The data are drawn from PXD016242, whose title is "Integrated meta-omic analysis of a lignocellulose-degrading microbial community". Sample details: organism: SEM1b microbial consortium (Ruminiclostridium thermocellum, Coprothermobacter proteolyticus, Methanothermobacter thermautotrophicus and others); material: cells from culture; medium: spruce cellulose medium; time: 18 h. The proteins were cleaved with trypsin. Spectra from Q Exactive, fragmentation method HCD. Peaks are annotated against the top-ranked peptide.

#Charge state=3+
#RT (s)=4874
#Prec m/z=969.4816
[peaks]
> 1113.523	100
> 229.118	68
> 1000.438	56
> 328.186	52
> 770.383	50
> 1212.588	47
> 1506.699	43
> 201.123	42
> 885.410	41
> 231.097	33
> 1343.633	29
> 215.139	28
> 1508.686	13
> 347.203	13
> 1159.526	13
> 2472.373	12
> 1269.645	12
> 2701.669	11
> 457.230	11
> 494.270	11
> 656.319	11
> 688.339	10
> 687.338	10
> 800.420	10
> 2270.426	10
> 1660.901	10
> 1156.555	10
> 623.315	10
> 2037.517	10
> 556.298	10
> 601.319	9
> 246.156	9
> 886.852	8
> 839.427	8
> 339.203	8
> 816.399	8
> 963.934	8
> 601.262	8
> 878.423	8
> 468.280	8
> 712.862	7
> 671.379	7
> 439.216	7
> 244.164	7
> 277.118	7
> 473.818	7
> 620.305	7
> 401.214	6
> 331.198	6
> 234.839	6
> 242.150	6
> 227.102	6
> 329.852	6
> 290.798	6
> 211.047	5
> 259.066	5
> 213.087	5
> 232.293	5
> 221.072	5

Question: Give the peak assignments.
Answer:
246.156: y2 +AR
347.203: y3 +T
494.270: y4 +F
623.315: y5 +E
770.383: y6 +F
885.410: y7 +D
1000.438: y8 +D
1113.523: y9 +I
1212.588: y10 +V
1343.633: y11 +M
1506.699: y12 +Y
229.118: b2 +VE
328.186: b3 +V
556.298: b5 +VE
687.338: b6 +M
800.420: b7 +L
839.427: b8-H2O
1156.555: b11-H2O
1269.645: b12-H2O
201.123: a2
213.087: int(ET-H2O)
215.139: int(TL)
231.097: int(ET)
277.118: int(FE)
457.230: int(EVVE)

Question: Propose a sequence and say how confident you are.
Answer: VEVVEMLGSETLIYMVIDDFEFTAR
Probability correct: 0.99

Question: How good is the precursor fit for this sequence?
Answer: Using the theoretical m/z of 969.4783, one obtains an error of +3.5 ppm.

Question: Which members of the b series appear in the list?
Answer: b2, b3, b5, b6 and b7.

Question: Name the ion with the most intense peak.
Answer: The ion y9 gives the peak at m/z 1113.523; it corresponds to the last 9 residues (IDDFEFTAR), charge 1+.